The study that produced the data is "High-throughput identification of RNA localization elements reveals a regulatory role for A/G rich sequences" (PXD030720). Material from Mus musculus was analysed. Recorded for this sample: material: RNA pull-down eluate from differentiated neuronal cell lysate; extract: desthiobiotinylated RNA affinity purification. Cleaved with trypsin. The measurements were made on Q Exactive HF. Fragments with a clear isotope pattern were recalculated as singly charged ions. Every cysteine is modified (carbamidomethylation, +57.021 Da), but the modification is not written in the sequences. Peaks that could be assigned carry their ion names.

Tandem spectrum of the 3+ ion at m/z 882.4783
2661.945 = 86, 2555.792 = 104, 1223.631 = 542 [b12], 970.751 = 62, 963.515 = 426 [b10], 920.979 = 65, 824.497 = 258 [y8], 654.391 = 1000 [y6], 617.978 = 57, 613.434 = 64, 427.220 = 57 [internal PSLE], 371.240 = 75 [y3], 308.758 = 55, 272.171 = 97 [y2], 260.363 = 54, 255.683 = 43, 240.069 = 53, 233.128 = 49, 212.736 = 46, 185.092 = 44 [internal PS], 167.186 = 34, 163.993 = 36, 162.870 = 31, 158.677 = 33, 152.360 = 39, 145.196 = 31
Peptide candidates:
#1 VPEPSPATALPYPSLEATGLPSVVPR (confidence 60%)
#2 anything else (confidence 40%)
Measured neutral mass: 2644.413 Da